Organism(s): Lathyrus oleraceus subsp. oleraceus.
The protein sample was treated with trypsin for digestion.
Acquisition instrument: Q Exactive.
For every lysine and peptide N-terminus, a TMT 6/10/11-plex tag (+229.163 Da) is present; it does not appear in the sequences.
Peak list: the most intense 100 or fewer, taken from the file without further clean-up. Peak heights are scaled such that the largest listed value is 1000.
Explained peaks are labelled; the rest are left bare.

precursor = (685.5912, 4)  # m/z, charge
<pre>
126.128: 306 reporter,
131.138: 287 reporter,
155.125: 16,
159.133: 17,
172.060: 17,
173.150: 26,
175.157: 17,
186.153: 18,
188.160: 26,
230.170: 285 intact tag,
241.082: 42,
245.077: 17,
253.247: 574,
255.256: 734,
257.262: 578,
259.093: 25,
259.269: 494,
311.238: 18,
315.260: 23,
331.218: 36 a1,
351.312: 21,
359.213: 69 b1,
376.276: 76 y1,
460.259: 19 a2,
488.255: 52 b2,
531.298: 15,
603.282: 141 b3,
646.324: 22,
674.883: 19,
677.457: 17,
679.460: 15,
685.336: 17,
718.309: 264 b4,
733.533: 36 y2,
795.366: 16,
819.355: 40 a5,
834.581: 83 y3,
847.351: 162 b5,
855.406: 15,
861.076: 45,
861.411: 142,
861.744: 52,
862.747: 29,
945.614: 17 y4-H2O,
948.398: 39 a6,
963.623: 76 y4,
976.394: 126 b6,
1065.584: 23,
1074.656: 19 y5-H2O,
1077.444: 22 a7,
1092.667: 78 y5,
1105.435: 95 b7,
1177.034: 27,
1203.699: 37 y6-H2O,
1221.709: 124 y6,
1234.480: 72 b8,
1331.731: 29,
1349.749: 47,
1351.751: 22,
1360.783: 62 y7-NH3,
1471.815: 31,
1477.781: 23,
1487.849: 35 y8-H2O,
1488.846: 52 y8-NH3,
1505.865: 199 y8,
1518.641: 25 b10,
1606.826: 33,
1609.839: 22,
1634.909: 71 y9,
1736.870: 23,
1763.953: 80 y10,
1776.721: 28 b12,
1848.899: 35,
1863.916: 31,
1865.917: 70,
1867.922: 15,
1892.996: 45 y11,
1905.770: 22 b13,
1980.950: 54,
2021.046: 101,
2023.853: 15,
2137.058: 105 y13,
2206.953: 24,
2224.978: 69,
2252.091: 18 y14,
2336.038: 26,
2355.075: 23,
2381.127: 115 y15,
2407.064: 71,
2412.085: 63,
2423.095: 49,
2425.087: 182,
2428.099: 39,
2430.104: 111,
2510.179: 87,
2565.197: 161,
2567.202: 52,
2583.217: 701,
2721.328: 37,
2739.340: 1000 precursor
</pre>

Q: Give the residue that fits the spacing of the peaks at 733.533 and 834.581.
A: Peak-to-peak difference 101.048; matches threonine (T), residue mass 101.048.

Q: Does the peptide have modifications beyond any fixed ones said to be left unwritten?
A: No, there is none to report.

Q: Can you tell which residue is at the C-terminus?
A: K, lysine.

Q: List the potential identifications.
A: EEDDEEEEQREEETKK (confidence 0.99)

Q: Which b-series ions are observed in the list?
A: b1, b2, b3, b4, b5, b6, b7, b8, b10, b12 and b13.

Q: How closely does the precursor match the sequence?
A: The calculated m/z equals 685.5907; accordingly, the error equals +0.7 ppm.

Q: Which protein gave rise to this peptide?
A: Cupin type-1 domain-containing protein (KIW84_050650, A0A9D5AEW2, Pisum sativum), residues 335 to 350; it is shared, with other genes numbering 1.